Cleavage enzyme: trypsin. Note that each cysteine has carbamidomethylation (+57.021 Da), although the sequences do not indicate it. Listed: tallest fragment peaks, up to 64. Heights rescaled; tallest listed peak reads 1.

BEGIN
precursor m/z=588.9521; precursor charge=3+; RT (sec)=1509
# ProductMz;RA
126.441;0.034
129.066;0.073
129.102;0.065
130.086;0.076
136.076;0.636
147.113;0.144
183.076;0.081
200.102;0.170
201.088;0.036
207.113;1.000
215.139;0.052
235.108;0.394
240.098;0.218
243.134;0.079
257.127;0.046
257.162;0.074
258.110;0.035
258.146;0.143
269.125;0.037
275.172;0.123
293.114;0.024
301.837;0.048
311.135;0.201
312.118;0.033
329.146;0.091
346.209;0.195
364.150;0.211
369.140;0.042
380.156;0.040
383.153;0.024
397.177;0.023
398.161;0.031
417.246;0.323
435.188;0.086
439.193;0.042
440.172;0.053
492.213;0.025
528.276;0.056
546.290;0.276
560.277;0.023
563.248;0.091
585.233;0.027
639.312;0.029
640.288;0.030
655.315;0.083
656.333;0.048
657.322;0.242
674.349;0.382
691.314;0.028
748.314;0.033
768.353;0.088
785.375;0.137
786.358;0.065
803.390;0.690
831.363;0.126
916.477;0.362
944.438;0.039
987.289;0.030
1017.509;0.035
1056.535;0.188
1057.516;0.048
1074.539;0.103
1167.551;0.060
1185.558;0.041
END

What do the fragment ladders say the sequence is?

Precursor: m/z 588.9521; charge: 3+; neutral mass: 1763.834 Da.

Here is the y series, read from the C-terminus and starting from water plus a proton (19.018):
y1 147.113: +128.095 = K
y2 275.172: +128.059 = Q
y3 346.209: +71.037 = A
y4 417.246: +71.037 = A
y5 546.290: +129.044 = E
y6 674.349: +128.059 = Q
y7 803.390: +129.041 = E
y8 916.477: +113.087 = L/I
y10 1074.539: +158.062 = a gap that could be A + S, or G + T
How far from the last y ion to MH+? 690.30 = a gap of unknown composition

We read the b series from the N-terminus, starting from a proton (1.007):
b2 235.108: +234.101 = a gap that could be A + Y, or F + S, or H + P
b3 364.150: +129.042 = E
b4 435.188: +71.038 = A
b5 563.248: +128.060 = Q

b 563.248 plus y 1074.539 differs from the neutral mass plus two protons by 128.06 = Q

Sequence with mass gaps: <234.101>EAQQ<158.062>LEQEAAQK. Mass does not tell L from I, so L stands for either.

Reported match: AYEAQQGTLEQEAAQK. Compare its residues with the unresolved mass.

The gap of 234.101 is AY, calculated 234.100.
The gap of 158.062 is GT, calculated 158.069.
Whole peptide: calculated 1763.833 Da, measured 1763.834.

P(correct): 0.99
Ions assigned:
m/z 147.11: y1
m/z 275.17: y2
m/z 346.21: y3
m/z 417.25: y4
m/z 546.29: y5
m/z 674.35: y6
m/z 803.39: y7
m/z 916.48: y8
m/z 1074.54: y10
m/z 235.11: b2
m/z 364.15: b3
m/z 435.19: b4
m/z 563.25: b5
m/z 129.10: y1-H2O
m/z 130.09: y1-NH3
m/z 257.16: y2-H2O
m/z 258.15: y2-NH3
m/z 528.28: y5-H2O
m/z 656.33: y6-H2O
m/z 657.32: y6-NH3
m/z 785.38: y7-H2O
m/z 786.36: y7-NH3
m/z 1056.54: y10-H2O
m/z 1057.52: y10-NH3
m/z 831.36: b8-H2O
m/z 944.44: b9-H2O
m/z 207.11: a2
m/z 183.08: internal EA-H2O
m/z 200.10: internal AQ
m/z 201.09: internal EA
m/z 215.14: internal TL
m/z 240.10: internal EQ-H2O
m/z 243.13: internal LE
m/z 257.13: internal QQ
m/z 258.11: internal EQ
m/z 293.11: internal YE
m/z 311.14: internal EAQ-H2O
m/z 329.15: internal EAQ
m/z 492.21: internal YEAQ
m/z 136.08: imm(Y)